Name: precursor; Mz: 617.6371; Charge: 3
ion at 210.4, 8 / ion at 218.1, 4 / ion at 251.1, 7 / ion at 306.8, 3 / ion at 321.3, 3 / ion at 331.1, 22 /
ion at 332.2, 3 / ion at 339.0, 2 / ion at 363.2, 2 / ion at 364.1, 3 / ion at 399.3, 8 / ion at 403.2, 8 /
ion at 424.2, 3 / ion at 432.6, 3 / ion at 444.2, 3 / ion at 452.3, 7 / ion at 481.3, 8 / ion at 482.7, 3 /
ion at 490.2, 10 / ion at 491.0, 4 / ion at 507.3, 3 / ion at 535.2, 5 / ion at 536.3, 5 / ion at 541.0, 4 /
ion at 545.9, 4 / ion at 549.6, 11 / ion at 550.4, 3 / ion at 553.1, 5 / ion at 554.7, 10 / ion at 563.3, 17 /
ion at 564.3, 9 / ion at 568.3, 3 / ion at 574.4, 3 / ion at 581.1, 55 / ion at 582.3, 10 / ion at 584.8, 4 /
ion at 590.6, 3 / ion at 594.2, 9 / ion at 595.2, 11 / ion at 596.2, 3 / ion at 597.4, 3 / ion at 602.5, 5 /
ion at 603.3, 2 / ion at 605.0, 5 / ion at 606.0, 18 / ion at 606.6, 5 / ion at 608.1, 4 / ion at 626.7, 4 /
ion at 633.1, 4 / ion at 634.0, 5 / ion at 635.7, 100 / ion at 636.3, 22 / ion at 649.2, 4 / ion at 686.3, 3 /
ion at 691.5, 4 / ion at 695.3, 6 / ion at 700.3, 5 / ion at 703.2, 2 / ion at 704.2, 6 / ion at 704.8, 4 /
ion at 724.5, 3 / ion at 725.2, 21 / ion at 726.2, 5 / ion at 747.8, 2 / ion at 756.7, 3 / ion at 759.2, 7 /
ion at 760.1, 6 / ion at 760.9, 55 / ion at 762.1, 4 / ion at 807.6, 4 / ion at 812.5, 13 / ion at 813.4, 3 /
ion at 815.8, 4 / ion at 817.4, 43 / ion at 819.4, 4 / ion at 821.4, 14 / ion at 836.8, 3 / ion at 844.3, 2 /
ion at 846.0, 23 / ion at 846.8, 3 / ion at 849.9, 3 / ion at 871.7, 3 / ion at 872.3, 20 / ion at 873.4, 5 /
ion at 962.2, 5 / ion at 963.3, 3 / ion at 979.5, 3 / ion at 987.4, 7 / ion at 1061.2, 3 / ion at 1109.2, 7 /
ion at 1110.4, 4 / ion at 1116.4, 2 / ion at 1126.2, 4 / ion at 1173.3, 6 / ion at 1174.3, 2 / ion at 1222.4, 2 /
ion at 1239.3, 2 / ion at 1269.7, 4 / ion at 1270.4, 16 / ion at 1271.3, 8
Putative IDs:
#1 C[+57.0215]GIIHPGEDFLC[+57.0215]LEGK[+6.0201] (confidence 0.50)
#2 C[+57.0215]GILHPGEDFLC[+57.0215]LEGK[+6.0201] (confidence 0.50)
Observed mass: 1849.889 Da
Marked peaks (best match): 218.1 = b2 | 331.1 = b3 | 339.0 = y3 | 444.2 = b4 | 452.3 = y4 | 481.3 = b9-H2O++ | 490.2 = b9++ | 549.6 = y9-H2O++ | 554.7 = b10-H2O++ | 581.1 = b5 | 582.3 = b5 isotope | 594.2 = y5-H2O | 595.2 = y5-NH3 | 596.2 = y5-NH3 isotope | 635.7 = y11++ | 704.2 = y12++ | 725.2 = y6 | 726.2 = y6 isotope | 760.9 = y13++ | 812.5 = b14-H2O++ | 817.4 = y14++ | 821.4 = b14++ | 846.0 = y15++ | 872.3 = y7 | 873.4 = y7 isotope | 979.5 = b9 | 987.4 = y8 | 1116.4 = y9 | 1270.4 = y11 | 1271.3 = y11 isotope

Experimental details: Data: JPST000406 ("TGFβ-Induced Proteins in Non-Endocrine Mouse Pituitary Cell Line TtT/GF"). The sample was prepared from Mus musculus. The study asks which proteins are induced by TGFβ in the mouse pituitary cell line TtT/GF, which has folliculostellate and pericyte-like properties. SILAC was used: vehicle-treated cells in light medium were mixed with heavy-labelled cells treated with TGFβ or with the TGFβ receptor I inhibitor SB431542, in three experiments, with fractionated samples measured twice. Sample details: strain: TtT/GF; material: cultured cells; silac mix: vehicle (light) and SB431542 TGFβ receptor I inhibitor (heavy); fraction: fraction 5. Digest: trypsin. The data come from LTQ Orbitrap. Expect fragment mass errors of up to 0.5 m/z.